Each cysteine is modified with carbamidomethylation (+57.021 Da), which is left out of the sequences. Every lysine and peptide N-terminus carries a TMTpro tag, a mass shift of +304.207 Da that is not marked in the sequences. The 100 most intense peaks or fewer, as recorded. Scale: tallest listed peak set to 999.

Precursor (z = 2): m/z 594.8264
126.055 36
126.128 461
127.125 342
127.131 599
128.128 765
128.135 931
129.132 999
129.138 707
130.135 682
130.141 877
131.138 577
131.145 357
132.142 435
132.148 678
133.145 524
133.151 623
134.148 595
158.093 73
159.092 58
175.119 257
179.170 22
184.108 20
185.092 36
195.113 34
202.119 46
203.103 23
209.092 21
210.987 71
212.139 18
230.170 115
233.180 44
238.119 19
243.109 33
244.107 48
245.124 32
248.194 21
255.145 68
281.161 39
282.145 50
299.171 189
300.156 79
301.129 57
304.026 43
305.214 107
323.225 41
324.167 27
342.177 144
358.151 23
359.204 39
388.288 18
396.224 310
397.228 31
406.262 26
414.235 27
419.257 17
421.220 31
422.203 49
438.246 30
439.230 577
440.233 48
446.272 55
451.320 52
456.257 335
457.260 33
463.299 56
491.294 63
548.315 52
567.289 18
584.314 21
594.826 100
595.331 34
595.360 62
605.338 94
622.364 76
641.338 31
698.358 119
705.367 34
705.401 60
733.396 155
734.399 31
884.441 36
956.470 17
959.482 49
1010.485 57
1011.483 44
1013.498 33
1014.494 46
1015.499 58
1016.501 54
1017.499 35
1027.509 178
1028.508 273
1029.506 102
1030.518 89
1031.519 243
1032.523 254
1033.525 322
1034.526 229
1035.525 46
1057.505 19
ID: WGGQPPSR
Confidence in the match: 0.99
Mods: only the fixed ones
Mass error: +0.9 ppm
Intensity explained: 76%
Cleavages seen: 6 of 7
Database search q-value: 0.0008
Precursor neutral mass: 1187.638 Da
Order not fixed by the main ion series: P6-S7
Peak annotations: reporter = 129.13; reporter = 128.14; reporter = 130.14; reporter = 128.13; reporter = 129.14; reporter = 130.14; reporter = 132.15; reporter = 133.15; reporter = 127.13; reporter = 134.15; y_4-NH3 = 439.23; reporter = 131.14; reporter = 133.15; reporter = 126.13; reporter = 132.14; reporter = 131.15; reporter = 127.13; y_4 = 456.26; y_1 = 175.12; b_4 = 733.40; y_3-NH3 = 342.18; y_7 = 698.36; tag ion = 305.21; precursor 2+ = 594.83; b_3 = 605.34; y_1-NH3 = 158.09; b_1 = 491.29; a_4 = 705.40; imm. W = 159.09; a_1 = 463.30; b_2 = 548.32; int. PPS = 282.15; y_4-NH3 13C = 440.23; y_3 = 359.20; precursor 2+ 13C = 595.33; int. GGQ = 243.11; y_4 13C = 457.26; y_2-NH3 = 245.12; y_6 = 641.34; b_4 13C = 734.40; y_4-H2O = 438.25; y_5 = 584.31; y_5-NH3 = 567.29

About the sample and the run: This sample is of Rattus norvegicus origin. The sample: strain: Wistar (RjHan:WI), male; material: liver; fraction: 1. The peptides result from digestion with trypsin. Data were collected with HCD fragmentation on Q Exactive HF.